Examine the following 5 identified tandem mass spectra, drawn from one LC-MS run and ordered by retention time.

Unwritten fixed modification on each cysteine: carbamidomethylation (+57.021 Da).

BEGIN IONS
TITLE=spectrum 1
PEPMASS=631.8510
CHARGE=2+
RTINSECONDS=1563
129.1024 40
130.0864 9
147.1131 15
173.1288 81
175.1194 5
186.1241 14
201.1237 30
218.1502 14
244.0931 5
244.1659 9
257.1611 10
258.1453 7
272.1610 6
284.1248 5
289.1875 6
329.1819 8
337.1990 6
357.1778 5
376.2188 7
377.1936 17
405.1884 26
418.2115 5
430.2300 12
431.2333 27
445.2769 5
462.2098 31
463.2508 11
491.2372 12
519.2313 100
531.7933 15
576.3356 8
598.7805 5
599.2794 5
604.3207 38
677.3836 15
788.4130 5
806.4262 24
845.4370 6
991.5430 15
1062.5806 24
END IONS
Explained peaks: 129.1024 [y1-18] | 130.0864 [y1-17] | 147.1131 [y1] | 173.1288 [a2] | 186.1241 [internal GK] | 201.1237 [b2] | 218.1502 [y2] | 244.1659 [a3] | 257.1611 [internal AGK] | 258.1453 [internal KE] | 272.1610 [b3] | 289.1875 [y3] | 329.1819 [b4] | 376.2188 [y4] | 463.2508 [y5] | 531.7933 [y11^2+] | 576.3356 [y6] | 677.3836 [y7] | 788.4130 [y8-18] | 806.4262 [y8] | 991.5430 [y10] | 1062.5806 [y11]
Peptide call: SIAGKETLSSAAK, very high

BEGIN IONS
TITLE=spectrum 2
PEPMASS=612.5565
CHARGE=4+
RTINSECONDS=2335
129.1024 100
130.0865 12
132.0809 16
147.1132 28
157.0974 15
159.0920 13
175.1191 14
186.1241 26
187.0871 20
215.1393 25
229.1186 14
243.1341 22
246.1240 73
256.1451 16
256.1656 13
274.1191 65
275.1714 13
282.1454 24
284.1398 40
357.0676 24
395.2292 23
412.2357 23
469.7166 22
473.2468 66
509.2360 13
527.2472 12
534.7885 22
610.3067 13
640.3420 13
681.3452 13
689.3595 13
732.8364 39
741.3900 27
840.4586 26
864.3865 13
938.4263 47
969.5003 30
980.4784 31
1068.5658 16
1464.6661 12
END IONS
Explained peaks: 159.0920 [imm W] | 175.1191 [y1] | 246.1240 [a2] | 274.1191 [b2] | 412.2357 [internal KPW] | 469.7166 [y8^2+] | 473.2468 [y4] | 527.2472 [internal PGDKE] | 610.3067 [y5] | 681.3452 [y6] | 732.8364 [y13^2+] | 938.4263 [y8] | 1464.6661 [y13]
Peptide call: SWLGKPWKPGDKEPCAHPNSR, high

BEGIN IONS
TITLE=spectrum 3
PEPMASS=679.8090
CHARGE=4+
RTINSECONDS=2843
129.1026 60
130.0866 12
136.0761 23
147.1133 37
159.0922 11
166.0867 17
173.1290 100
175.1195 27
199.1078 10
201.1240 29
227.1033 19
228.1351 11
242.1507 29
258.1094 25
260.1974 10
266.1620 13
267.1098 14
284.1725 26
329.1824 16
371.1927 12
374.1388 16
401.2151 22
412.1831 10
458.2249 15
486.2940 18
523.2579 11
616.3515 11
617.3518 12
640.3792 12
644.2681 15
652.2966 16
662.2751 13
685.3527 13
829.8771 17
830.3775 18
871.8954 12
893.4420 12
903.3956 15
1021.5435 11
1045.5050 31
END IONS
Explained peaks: 129.1026 [y1-18] | 130.0866 [y1-17] | 147.1133 [y1] | 159.0922 [imm W] | 173.1290 [a2] | 201.1240 [b2] | 266.1620 [y2-18] | 284.1725 [y2] | 329.1824 [b3] | 371.1927 [internal LQE] | 374.1388 [internal PEM[Oxidation]] | 458.2249 [b4] | 640.3792 [y5] | 685.3527 [b6] | 829.8771 [y14^2+] | 830.3775 [y14^2+ 13C] | 893.4420 [b8-18] | 903.3956 [y15^2+]
Peptide call: SLQELNPEM[Oxidation]GTDNDSENWKEVHK, high

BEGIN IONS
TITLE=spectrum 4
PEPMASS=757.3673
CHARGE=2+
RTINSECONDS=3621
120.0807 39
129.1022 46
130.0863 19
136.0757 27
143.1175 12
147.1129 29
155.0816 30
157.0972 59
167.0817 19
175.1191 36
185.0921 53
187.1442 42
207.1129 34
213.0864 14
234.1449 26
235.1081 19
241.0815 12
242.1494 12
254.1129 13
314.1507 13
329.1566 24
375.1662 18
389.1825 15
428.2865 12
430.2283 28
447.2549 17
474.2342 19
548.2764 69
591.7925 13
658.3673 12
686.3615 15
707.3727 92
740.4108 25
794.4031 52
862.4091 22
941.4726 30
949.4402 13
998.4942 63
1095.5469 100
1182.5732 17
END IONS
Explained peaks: 120.0807 [imm F] | 129.1022 [y1-18] | 130.0863 [y1-17] | 136.0757 [imm Y] | 147.1129 [y1] | 155.0816 [internal PG] | 157.0972 [internal SP-28] | 167.0817 [internal SP-18] | 185.0921 [internal SP] | 207.1129 [a2] | 234.1449 [y2] | 235.1081 [b2] | 314.1507 [b3-18] | 375.1662 [internal PYN] | 389.1825 [internal SPGF] | 430.2283 [y4-17] | 447.2549 [y4] | 474.2342 [internal PYNV] | 548.2764 [y10^2+] | 591.7925 [y11^2+] | 707.3727 [y6] | 794.4031 [y7] | 941.4726 [y8] | 998.4942 [y9] | 1095.5469 [y10] | 1182.5732 [y11]
Peptide call: FSPSPGFSPYNVSK, very high

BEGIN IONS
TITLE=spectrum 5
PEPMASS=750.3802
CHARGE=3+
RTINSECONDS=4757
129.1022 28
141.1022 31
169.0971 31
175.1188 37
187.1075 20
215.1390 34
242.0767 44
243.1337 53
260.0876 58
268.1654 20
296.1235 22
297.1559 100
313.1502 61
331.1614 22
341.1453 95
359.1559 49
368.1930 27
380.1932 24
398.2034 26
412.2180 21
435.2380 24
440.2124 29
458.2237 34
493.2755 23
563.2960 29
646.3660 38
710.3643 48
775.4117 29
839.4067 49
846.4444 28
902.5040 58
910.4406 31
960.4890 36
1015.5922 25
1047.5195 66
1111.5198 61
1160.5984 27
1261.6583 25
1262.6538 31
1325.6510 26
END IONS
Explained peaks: 141.1022 [internal AP-28] | 169.0971 [internal AP] | 175.1188 [y1] | 187.1075 [internal SV] | 215.1390 [internal TL] | 242.0767 [b3-18] | 260.0876 [b3] | 268.1654 [internal VAP] | 297.1559 [internal PAQ] | 331.1614 [a4] | 341.1453 [b4-18] | 359.1559 [b4] | 368.1930 [internal APAQ] | 398.2034 [internal PAQT] | 435.2380 [y3] | 440.2124 [b5-18] | 458.2237 [b5] | 563.2960 [y4] | 646.3660 [y5-64] | 710.3643 [y5] | 775.4117 [y6-64] | 839.4067 [y6] | 846.4444 [y7-64] | 910.4406 [y7] | 960.4890 [y8-64] | 1047.5195 [y9-64] | 1111.5198 [y9] | 1160.5984 [y10-64] | 1261.6583 [y11-64] | 1262.6538 [y11-64 13C] | 1325.6510 [y11]
Peptide call: GDSVVVAPAQTLSNAEFQM[Oxidation]LR, very high

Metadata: organism=Homo sapiens. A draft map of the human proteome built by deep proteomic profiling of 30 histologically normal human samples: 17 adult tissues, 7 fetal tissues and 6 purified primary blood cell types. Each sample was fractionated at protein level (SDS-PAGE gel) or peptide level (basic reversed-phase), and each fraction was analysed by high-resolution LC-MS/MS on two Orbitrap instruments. Spectra were acquired by HCD fragmentation.